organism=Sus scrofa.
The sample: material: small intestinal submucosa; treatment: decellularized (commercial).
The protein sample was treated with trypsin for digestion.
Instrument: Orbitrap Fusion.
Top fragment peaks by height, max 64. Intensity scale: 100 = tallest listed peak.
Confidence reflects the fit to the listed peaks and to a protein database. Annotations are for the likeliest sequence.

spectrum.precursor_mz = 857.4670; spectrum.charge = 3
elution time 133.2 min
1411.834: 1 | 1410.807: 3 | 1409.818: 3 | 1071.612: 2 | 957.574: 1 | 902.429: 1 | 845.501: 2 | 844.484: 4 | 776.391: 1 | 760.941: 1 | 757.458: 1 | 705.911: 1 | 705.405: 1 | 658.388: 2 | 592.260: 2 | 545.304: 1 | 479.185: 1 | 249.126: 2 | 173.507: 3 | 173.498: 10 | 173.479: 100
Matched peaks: 545.304 (y5) | 658.388 (y6) | 757.458 (y7) | 844.484 (y8) | 957.574 (y9) | 1071.612 (y10) | 1409.818 (y13) | 705.405 (y13++) | 479.185 (b4) | 592.260 (b5) | 776.391 (b7) | 845.501 (y16-H2O++) | 902.429 (b9-H2O) | 249.126 (a2) | 705.911 (y13++ M+1)
Putative peptide: M(+31.99)ISDLLASGIQPLQNLSVLNQVGK
P(correct): 0.40
Lower-ranked matches: none